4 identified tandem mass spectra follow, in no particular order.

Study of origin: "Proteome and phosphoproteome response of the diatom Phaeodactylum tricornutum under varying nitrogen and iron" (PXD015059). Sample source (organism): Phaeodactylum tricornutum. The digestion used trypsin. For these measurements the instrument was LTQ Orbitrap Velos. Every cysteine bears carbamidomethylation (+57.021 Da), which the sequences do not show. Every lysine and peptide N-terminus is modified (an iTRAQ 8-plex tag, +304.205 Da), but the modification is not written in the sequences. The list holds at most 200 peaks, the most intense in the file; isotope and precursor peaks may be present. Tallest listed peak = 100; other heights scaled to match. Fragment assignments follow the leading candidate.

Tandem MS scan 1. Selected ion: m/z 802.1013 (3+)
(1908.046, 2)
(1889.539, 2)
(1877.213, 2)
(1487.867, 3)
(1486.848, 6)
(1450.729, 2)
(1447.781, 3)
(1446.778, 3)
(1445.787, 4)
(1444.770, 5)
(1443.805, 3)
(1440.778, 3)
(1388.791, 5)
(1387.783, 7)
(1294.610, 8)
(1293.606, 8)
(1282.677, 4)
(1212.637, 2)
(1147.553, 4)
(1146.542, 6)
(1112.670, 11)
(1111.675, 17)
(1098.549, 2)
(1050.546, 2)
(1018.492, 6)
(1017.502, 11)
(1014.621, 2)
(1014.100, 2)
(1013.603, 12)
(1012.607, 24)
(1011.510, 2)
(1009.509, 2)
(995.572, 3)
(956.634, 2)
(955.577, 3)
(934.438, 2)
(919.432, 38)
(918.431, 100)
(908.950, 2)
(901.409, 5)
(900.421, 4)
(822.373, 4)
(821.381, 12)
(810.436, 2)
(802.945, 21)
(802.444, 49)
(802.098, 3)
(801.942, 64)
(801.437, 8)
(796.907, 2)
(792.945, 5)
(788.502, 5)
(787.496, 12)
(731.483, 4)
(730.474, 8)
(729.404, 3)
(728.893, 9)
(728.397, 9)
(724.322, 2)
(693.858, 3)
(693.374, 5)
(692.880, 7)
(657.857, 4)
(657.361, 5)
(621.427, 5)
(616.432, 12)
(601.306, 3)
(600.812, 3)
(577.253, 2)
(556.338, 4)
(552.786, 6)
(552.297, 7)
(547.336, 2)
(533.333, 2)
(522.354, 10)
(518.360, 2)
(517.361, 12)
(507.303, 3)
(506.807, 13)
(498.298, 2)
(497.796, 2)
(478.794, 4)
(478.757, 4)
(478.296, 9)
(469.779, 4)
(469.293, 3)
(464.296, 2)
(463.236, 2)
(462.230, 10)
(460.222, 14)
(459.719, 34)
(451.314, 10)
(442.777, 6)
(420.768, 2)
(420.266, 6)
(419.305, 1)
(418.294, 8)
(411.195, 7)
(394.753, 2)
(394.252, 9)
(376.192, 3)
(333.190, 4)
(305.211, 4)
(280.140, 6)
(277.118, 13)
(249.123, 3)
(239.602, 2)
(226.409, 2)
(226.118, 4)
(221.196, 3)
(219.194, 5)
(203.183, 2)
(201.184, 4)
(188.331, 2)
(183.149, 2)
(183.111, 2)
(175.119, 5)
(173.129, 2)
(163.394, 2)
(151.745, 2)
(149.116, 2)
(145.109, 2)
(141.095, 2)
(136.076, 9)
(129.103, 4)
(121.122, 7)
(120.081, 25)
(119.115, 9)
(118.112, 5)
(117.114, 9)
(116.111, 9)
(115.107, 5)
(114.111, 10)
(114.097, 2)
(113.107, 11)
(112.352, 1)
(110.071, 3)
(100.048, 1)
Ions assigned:
113.107: reporter
114.111: reporter
115.107: reporter
116.111: reporter
117.114: reporter
118.112: reporter
119.115: reporter
121.122: reporter
175.119: y1
226.118: int. GPA
249.123: int. FE-CO
277.118: int. FE
305.211: tag ion
333.190: y3
411.195: y7^2+
418.294: b1
459.719: y8^2+
460.222: y8^2+ iso1
462.230: y4
463.236: y4 iso1
517.361: b2
518.360: b2 iso1
577.253: y5
616.432: b3
724.322: y6
730.474: b4
731.483: b4 iso1
787.496: b5
788.502: b5 iso1
802.098: prec^3+
821.381: y7
900.421: y8-H2O
901.409: y8-NH3
918.431: y8
919.432: y8 iso1
955.577: b7
995.572: b8-NH3
1012.607: b8
1013.603: b8 iso1
1017.502: y9
1111.675: b9
1112.670: b9 iso1
1146.542: y10
1147.553: y10 iso1
1293.606: y11
1294.610: y11 iso1
1387.783: b11
1388.791: b11 iso1
1486.848: b12
Putative peptide: IVVNGPAGVFEVPPFDEGTR
Confidence in the match: 99%
Matched intensity: 52%; From protein: Phosphoglycerate kinase (PTTT1_LOCUS21198, A0A8J9S5R0); Residues: 352-371; Organism: Phaeodactylum tricornutum

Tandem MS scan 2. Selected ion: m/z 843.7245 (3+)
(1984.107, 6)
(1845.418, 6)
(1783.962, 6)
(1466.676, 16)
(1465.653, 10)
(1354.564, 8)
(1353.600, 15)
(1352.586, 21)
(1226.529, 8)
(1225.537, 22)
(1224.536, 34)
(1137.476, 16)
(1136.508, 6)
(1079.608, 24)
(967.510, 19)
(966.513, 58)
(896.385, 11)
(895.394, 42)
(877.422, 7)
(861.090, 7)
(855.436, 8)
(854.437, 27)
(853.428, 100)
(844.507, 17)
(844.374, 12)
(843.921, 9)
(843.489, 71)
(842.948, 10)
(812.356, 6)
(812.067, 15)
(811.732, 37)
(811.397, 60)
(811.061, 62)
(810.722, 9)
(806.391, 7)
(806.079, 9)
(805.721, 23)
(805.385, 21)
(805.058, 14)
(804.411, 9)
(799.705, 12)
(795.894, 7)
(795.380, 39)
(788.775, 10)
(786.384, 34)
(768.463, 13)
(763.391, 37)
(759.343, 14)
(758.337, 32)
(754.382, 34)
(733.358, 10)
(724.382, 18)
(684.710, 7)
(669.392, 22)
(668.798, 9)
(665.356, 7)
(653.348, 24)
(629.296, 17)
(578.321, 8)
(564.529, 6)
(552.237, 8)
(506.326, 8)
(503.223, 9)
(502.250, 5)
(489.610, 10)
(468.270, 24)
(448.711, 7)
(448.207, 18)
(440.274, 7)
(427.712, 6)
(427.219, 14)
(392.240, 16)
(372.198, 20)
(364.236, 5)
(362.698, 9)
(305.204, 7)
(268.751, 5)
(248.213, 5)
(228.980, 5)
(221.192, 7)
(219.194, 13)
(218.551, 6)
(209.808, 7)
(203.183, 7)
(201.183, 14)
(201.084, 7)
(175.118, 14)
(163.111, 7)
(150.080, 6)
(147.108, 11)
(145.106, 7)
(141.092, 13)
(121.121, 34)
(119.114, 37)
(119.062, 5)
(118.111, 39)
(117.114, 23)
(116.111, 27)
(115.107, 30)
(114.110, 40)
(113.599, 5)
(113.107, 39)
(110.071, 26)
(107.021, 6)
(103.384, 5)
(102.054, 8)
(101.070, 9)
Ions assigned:
101.070: Imm-Q
102.054: Imm-E
110.071: Imm-H
113.107: reporter
114.110: reporter
115.107: reporter
116.111: reporter
117.114: reporter
118.111: reporter
119.114: reporter
121.121: reporter
175.118: y1
201.084: int. AE
372.198: y3-H3PO4
440.274: a1
448.207: y7-H3PO4^2+
448.711: y7-H3PO4^2+ iso1
468.270: b1
629.296: y5-H3PO4
653.348: b3
724.382: b4
758.337: y6-H3PO4
759.343: y6-H3PO4 iso1
811.061: prec-H3PO4^3+
811.397: prec-H3PO4^3+ iso1
811.732: prec-H3PO4^3+ iso2
812.067: prec-H3PO4^3+ iso3
853.428: b5
854.437: b5 iso1
855.436: b5 iso2
895.394: y7-H3PO4
966.513: b6
967.510: b6 iso1
1079.608: b7
1137.476: y9-H3PO4
1224.536: y10-H3PO4
1225.537: y10-H3PO4 iso1
1352.586: y11-H3PO4
1353.600: y11-H3PO4 iso1
1465.653: y12-H3PO4
Putative peptide: YGQAEILQSNQHEQEQS(ph)R
Confidence in the match: 99%
Matched intensity: 58%; From protein: Uncharacterized protein (PHATRDRAFT_17166, B7FRC3); Residues: 186-203; Organism: Phaeodactylum tricornutum

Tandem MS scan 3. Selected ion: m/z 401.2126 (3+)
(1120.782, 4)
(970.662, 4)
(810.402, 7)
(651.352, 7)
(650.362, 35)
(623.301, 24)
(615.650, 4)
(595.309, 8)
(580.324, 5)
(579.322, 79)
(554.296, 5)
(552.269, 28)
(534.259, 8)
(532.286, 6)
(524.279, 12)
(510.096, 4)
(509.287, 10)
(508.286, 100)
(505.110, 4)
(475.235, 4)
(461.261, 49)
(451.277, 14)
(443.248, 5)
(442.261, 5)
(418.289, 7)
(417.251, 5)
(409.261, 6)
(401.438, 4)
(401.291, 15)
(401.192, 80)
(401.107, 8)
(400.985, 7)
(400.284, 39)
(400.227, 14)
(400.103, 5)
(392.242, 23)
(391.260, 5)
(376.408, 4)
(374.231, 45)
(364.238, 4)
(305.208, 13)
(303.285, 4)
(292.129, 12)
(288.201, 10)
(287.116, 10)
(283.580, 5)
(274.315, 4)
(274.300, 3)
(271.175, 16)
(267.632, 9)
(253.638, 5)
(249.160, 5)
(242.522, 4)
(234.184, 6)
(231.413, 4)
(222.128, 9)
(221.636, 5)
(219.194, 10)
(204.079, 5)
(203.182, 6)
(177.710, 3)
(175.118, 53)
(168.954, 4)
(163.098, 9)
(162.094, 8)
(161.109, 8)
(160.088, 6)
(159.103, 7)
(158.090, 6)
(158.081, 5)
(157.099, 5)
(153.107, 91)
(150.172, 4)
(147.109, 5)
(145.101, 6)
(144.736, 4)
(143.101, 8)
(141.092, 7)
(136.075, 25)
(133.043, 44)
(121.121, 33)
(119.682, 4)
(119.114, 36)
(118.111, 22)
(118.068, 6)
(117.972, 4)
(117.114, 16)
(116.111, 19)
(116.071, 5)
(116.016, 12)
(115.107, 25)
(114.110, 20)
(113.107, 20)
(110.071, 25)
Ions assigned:
113.107: reporter
114.110: reporter
115.107: reporter
116.111: reporter
117.114: reporter
118.111: reporter
119.114: reporter
121.121: reporter
133.043: Imm-C(cam)
136.075: Imm-Y
158.090: y1-NH3
175.118: y1
271.175: y2-NH3
288.201: y2
292.129: int. AGY
392.242: b1
508.286: y4
509.287: y4 iso1
524.279: a2
534.259: b2-H2O
552.269: b2
579.322: y5
580.324: y5 iso1
595.309: a3
623.301: b3
650.362: y6
Putative peptide: SCAAGYIR
Confidence in the match: 99%
Matched intensity: 49%; From protein: Multifunctional fusion protein (rbcS, Q9TK51); Residues: 74-81; Organism: Phaeodactylum tricornutum

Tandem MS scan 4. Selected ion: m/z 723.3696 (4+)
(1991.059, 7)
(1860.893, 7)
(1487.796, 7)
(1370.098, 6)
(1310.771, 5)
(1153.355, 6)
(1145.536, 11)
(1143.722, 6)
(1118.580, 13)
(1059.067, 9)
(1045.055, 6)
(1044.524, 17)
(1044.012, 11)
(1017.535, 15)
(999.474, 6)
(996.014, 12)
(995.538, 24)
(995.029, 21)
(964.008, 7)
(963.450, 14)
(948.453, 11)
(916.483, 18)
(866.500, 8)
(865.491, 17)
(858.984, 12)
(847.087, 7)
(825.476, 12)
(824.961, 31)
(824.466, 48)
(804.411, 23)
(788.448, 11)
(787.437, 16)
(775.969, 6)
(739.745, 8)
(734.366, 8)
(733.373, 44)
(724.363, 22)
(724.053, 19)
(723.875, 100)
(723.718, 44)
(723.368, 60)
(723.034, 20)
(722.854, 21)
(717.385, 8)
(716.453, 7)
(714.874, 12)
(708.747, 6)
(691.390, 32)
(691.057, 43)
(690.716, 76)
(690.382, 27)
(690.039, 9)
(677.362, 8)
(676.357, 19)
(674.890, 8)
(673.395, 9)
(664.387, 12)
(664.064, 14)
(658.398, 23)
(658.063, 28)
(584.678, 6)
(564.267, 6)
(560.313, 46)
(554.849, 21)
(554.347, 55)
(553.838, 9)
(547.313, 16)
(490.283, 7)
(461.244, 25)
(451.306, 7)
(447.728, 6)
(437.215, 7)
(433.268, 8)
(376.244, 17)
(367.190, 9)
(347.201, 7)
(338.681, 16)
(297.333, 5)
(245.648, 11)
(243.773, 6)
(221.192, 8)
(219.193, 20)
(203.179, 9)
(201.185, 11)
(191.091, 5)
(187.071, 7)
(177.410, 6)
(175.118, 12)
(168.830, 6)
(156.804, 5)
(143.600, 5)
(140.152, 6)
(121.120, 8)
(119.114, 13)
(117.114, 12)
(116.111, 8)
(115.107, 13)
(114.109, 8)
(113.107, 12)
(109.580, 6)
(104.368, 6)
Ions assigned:
113.107: reporter
114.109: reporter
115.107: reporter
116.111: reporter
117.114: reporter
119.114: reporter
121.120: reporter
175.118: y1
187.071: int. GE
347.201: y3
376.244: b1
433.268: b2
461.244: y4
490.283: b3
547.313: b4
560.313: y5
673.395: y6
676.357: b5
677.362: b5 iso1
723.368: prec^4+
733.373: b6
787.437: y7
804.411: b7
824.466: y12^2+
824.961: y12^2+ iso1
858.984: y13-H3PO4^2+
916.483: y8
948.453: b9
995.029: y16-H3PO4^2+
995.538: y16-H3PO4^2+ iso1
1017.535: y9
1044.012: y16^2+
1059.067: y18-H3PO4^2+
1118.580: y10
1145.536: b11-H3PO4
Putative peptide: AGGGEGAGSQS(ph)PKTTENLVNTAR
Confidence in the match: 95%
Matched intensity: 39%; From protein: AP2/ERF domain-containing protein (PTTT1_LOCUS32174, A0A8J9T730); Residues: 639-661; Organism: Phaeodactylum tricornutum